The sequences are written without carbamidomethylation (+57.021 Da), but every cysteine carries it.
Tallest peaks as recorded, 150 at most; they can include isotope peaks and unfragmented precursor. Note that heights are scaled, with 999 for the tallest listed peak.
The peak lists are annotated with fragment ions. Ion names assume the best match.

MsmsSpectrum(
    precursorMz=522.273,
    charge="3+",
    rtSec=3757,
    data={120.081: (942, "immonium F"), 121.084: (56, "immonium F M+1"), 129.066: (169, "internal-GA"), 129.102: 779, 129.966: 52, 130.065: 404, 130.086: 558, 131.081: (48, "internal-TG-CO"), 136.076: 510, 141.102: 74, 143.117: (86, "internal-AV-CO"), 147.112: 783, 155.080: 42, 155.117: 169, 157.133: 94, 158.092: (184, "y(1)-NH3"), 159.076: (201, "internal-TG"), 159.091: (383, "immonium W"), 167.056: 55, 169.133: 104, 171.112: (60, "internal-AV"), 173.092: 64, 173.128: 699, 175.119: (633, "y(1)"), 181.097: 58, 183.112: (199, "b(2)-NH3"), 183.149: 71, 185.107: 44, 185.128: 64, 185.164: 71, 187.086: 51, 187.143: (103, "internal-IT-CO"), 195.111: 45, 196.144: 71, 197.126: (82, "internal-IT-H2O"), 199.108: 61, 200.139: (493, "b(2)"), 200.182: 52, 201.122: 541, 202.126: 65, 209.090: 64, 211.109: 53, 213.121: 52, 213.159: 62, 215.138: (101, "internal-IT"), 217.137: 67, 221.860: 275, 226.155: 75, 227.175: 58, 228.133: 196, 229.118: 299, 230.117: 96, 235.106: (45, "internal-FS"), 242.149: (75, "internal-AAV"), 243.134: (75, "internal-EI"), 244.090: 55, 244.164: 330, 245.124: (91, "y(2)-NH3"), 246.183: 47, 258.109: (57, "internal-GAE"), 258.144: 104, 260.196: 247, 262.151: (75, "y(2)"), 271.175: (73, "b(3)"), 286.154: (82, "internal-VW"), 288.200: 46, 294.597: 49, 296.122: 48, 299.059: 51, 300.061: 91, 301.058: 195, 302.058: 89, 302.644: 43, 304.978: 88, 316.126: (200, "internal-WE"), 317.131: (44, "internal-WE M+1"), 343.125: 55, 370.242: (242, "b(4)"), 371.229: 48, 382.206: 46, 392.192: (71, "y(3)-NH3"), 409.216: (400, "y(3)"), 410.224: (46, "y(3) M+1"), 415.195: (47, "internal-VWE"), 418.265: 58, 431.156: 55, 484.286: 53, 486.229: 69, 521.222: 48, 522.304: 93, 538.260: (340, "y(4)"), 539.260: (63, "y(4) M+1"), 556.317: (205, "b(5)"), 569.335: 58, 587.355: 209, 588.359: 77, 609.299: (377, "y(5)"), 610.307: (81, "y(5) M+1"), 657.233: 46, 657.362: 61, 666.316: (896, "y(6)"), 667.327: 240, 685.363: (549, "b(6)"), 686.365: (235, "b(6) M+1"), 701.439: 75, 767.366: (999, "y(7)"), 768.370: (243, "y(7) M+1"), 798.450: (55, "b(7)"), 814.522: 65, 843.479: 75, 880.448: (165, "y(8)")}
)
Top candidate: KAAVWEITGAEFSR
Probability: 99%
Close rivals: none in contention
Molecular formula: C71H109N19O21
Monoisotopic mass: 1563.8045 Da
Share of listed intensity explained: 49%
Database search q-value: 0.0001
Protein match: DNA ligase 3 (Lig3, P97386)
Protein positions: 783-796
Taxon: Mus musculus
Precursor neutral mass: 1563.797 Da
Order not shown by the fragments: K1-A2

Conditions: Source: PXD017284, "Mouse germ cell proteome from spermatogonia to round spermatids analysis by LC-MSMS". Biological source: Mus musculus. Sample details: material: male germ cells; fraction: fraction 3. Proteins were subjected to digestion with trypsin. For these measurements the instrument was Q Exactive HF and fragmentation was done by HCD.